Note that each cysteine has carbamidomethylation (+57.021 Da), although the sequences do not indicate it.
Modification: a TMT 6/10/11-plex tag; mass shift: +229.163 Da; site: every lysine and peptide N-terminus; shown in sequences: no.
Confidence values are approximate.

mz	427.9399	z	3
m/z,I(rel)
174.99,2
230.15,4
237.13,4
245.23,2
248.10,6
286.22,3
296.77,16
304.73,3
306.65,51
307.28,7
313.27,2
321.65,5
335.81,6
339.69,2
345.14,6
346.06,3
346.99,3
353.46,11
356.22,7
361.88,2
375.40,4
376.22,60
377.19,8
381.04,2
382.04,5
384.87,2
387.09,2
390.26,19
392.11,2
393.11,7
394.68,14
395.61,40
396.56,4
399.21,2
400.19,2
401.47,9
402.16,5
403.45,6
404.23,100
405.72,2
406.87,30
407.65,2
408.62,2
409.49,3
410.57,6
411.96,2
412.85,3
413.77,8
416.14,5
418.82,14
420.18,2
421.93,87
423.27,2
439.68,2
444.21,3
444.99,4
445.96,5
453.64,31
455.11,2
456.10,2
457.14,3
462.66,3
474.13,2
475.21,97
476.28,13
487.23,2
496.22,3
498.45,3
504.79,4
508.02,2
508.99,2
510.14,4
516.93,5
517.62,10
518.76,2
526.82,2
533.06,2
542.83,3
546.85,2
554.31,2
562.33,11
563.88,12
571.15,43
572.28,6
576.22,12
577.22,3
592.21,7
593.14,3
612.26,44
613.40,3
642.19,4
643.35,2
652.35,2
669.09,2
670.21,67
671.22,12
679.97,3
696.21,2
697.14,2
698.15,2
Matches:
1. INNVHVK - strong
PTMs: only the fixed ones; Formula: C52[13C]8H102N14[15N]2O14; Calculated mass: 1280.7971 Da; Precursor error: +0.6 ppm; Matched intensity: 59%; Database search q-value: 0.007; Protein match: FAD-dependent oxidoreductase domain-containing protein 1 (Foxred1, Q3TQB2); Protein positions: 267-273
Identified fragments:
306.65  y3^2
376.22  y1
377.19  y1 13C
404.23  b5^2
421.93  precursor-H2O^3
453.64  b6^2
475.21  y2
476.28  y2 13C
571.15  b3
572.28  b3 13C
612.26  y3
613.40  y3 13C
670.21  b4
671.22  b4 13C

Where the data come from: In terms of species, the sample is from Mus musculus. The protease here was trypsin. The spectra were recorded with CID fragmentation. Fragment tolerance: 0.5 m/z.